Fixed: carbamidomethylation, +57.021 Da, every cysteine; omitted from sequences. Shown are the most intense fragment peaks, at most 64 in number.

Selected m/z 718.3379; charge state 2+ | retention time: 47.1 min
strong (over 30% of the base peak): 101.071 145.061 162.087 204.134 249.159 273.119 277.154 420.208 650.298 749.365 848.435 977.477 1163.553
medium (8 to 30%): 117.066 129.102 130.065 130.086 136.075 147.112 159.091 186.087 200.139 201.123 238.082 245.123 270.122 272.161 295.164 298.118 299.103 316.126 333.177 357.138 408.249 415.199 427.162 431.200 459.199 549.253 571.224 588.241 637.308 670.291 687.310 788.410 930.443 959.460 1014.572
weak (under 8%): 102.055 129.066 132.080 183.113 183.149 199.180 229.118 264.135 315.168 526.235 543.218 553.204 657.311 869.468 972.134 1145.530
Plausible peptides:
* SGQWEVVTESEGK - high
Molecular formula: C61H94N16O24; Share of listed intensity explained: 75%; Cleavages seen: 11 of 12; From protein: Flavin-containing monooxygenase 5 (FMO5, P49326); Position in protein: 123-135; Order not fixed by the main ion series: S1-G2
Annotated peaks:
- imm(Q), 101.071
- imm(E), 102.055
- a2, 117.066
- y1-H2O, 129.102
- y1-NH3, 130.086
- b2, 145.061
- y1, 147.112
- imm(W), 159.091
- internal-VT-H2O, 183.113
- internal-GQ, 186.087
- internal-VT, 201.123
- y2, 204.134
- internal-EV, 229.118
- a3, 245.123
- b3, 273.119
- internal-WE-H2O, 298.118
- y3-H2O, 315.168
- internal-WE, 316.126
- y3, 333.177
- internal-WEV, 415.199
- y4, 420.208
- a4, 431.200
- b4, 459.199
- y5, 549.253
- b5, 588.241
- y11-H2O²⁺, 637.308
- y6, 650.298
- b6, 687.310
- y7, 749.365
- y8, 848.435
- y9-H2O, 959.460
- y9, 977.477
- y10, 1163.553

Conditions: The sample material stems from Homo sapiens. The sample: method: Q Exactive, LC-MS/MS. How were the ions fragmented? By HCD.